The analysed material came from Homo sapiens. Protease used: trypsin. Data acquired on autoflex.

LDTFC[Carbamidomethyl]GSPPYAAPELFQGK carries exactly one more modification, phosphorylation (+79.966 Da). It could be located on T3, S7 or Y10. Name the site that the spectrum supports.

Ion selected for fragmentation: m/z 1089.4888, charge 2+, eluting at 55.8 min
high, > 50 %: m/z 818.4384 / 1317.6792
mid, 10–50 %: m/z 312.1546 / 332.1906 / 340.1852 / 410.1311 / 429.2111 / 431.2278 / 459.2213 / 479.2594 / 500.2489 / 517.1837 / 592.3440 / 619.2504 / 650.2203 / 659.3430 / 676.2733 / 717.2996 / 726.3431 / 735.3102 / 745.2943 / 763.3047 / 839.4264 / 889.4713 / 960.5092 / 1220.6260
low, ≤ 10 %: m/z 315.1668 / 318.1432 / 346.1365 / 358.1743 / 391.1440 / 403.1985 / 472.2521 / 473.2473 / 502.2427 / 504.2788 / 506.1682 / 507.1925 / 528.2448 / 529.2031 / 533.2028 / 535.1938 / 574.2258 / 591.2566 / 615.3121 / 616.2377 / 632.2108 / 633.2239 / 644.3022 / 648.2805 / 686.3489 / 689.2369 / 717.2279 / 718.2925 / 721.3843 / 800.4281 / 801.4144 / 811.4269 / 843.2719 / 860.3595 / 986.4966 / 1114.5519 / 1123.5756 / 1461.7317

The peptide is LDT[Phospho]FC[Carbamidomethyl]GSPPYAAPELFQGK; the site is T3. The observation of b3+ at 410.1311, b5+ at 717.2279 and y14+ at 1461.7317 is consistent with T3 and inconsistent with S7. T3, not Y10, is consistent with b3+ at 410.1311, y12++ at 659.3430 and y12+ at 1317.6792.

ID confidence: firm, 99%
Fragment annotation: 312.1546: b3-H3PO4+, 315.1668: y3-NH3+, 332.1906: y3+, 340.1852: int PEL, 358.1743: int PPY, 403.1985: int PYAA, 410.1311: b3+, 429.2111: int PPYA, 459.2213: b4-H3PO4+, 479.2594: y4+, 500.2489: int PPYAA, 592.3440: y5+, 615.3121: int PELFQ, 619.2504: b5-H3PO4+, 659.3430: y12++, 676.2733: b6-H3PO4+, 689.2369: a5+, 717.2279: b5+, 721.3843: y6+, 763.3047: b7-H3PO4+, 800.4281: y7-H2O+, 801.4144: y7-NH3+, 818.4384: y7+, 843.2719: b7-H2O+, 860.3595: b8-H3PO4+, 889.4713: y8+, 960.5092: y9+, 1123.5756: y10+, 1220.6260: y11+, 1317.6792: y12+, 1461.7317: y14+